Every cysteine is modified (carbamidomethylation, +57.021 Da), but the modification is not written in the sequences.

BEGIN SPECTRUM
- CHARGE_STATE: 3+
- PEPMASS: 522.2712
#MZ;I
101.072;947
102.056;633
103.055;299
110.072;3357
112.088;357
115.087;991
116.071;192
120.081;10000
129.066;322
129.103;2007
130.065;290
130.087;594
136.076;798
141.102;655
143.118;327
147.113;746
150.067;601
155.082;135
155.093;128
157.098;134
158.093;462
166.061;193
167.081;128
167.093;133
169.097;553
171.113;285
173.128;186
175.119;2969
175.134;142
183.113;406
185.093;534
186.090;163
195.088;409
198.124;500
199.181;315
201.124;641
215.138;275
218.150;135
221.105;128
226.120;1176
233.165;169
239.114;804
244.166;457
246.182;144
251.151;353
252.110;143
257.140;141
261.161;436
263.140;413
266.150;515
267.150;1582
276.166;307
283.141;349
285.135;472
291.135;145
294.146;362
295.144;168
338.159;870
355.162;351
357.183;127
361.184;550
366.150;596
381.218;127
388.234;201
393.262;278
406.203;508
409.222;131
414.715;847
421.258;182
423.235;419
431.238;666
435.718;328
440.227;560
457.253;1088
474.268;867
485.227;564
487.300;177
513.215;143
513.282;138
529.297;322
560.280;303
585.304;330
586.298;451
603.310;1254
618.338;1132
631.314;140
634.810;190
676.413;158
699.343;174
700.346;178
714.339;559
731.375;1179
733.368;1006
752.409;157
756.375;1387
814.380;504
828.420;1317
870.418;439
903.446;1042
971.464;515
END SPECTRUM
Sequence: APQPSITHDMVVNR [0.99]
Modified residues: none
Mass error: +5.8 ppm
Explained intensity: 22%
Backbone bonds with an ion: 9 of 13
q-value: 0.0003
From protein: 5'-3' exoribonuclease 2 (exr-1, Q8WZX5)
Neutral mass: 1563.792 Da
Explained peaks: immonium Q (101.072); immonium H (110.072); immonium R-NH3 (112.088); a2 (141.102); y1-NH3 (158.093); b2 (169.097); y1 (175.119); y3 (388.234); y7 2+ (435.718); y4 (487.300); y10 2+ (586.298); y5 (618.338); y6 (733.368); y7 (870.418); y8 (971.464)

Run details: This one is from Neurospora crassa. Experimental condition: strain: FGSC 2489; genotype: wild type; medium: Vogel's salts, pre-grown on 2% sucrose; treatment: D-galacturonic acid + L-rhamnose; dose: 1 mM each; time: 2 minute. Proteolysis was carried out with trypsin. Spectrometer: Q Exactive.